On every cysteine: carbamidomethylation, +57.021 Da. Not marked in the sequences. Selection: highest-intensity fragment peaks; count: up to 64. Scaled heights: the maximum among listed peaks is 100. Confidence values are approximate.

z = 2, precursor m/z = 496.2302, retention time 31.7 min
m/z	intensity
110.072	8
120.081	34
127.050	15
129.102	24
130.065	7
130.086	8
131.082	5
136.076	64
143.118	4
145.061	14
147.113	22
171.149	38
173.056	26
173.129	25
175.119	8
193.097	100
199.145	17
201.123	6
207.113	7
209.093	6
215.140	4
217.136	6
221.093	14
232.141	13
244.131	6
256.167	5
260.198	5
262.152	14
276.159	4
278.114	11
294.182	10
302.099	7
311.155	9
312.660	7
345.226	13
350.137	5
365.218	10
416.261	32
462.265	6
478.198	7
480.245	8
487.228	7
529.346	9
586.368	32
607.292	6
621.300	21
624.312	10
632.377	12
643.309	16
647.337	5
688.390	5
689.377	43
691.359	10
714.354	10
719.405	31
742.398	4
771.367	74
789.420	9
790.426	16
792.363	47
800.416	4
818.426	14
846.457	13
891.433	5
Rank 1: GYGAYDAFK
Estimated confidence: 99%
Other contenders: none
Modified residues: none
Elemental formula: C47H62N10O14
Precursor error: +1.2 ppm
Matched intensity: 40%
Organism: Mus musculus
Cleavage: one end was not made by the enzyme
Order not shown by the fragments: G1-Y2
Peak identities:
  147.113 y1
  294.182 y2
  365.218 y3
  480.245 y4
  643.309 y5
  714.354 y6
  771.367 y7
  221.093 b2
  278.114 b3
  129.102 y1-H2O
  130.086 y1-NH3
  193.097 a2
  487.228 p-H2O++
  350.137 internal-AYD
  120.081 immonium F
  136.076 immonium Y

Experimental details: The sample derives from Mus musculus. The sample: material: primary myoblasts; genotype: floxed control (Tnf flox); time: 2 days differentiation; extract: cytoplasmic protein fraction. The proteins underwent trypsin digestion. The spectra come from Orbitrap Exploris 480, and fragmentation was by HCD.